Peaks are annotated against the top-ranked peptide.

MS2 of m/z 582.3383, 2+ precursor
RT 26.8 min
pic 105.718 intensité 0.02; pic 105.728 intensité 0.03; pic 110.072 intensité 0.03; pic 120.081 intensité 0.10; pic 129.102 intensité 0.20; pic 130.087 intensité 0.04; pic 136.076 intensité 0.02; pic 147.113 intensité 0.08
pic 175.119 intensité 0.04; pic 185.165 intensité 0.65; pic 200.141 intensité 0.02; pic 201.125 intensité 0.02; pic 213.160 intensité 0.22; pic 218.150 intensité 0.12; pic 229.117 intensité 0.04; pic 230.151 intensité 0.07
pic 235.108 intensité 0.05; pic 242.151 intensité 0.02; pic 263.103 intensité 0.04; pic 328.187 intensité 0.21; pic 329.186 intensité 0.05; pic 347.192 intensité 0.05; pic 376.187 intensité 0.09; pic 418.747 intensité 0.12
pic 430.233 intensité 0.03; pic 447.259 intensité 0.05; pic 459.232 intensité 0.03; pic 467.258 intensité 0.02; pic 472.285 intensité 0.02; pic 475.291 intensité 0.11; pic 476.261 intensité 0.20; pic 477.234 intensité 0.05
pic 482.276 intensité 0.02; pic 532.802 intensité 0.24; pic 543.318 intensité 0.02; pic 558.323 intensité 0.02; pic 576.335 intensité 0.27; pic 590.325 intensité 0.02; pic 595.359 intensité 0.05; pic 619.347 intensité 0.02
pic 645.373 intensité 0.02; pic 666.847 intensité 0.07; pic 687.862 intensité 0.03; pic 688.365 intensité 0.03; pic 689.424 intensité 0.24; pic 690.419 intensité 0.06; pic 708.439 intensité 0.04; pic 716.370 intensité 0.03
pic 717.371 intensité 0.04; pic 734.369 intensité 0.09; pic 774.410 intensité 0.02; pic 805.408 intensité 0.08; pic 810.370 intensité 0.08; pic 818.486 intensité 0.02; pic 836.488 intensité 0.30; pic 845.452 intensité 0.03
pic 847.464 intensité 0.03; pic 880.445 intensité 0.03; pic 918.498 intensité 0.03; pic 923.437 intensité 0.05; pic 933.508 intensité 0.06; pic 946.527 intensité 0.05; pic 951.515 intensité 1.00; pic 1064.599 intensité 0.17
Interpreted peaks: 147.113 (y1 +K), 218.150 (y2 +A), 347.192 (y3 +E), 475.291 (y4 +K), 576.335 (y5 +T), 689.424 (y6 +L), 836.488 (y7 +F), 418.747 (y7 2+), 951.515 (y8 +D), 476.261 (y8 2+), 1064.599 (y9 +L), 532.802 (y9 2+), 213.160 (b2 +VL), 328.187 (b3 +D), 946.527 (b8), 129.102 (y1-H2O), 130.087 (y1-NH3), 200.141 (y2-H2O), 201.125 (y2-NH3), 329.186 (y3-H2O), 558.323 (y5-H2O), 933.508 (y8-H2O), 467.258 (y8-H2O 2+), 185.165 (a2), 229.117 (int(LD)), 230.151 (int(TK)), 235.108 (int(DF-CO)), 263.103 (int(DF)), 376.187 (int(LDF)), 477.234 (int(DFLT)), 120.081 (immonium F)
Leading candidate: VLDFLTKEAK (0.99)
Chemical formula: C54H90N12O16; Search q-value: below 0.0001; Organism: Akkermansia muciniphila

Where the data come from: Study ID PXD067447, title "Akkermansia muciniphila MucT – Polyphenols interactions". The origin of the sample is Akkermansia muciniphila ATCC BAA-835. Recorded for this sample: strain: MucT (ATCC BAA-835); material: cells; medium: basal medium; treatment: vehicle control; time: 21 h. The protein sample was treated with trypsin for digestion. Mass spectrometer: Orbitrap Exploris 480. Fragmentation method: HCD.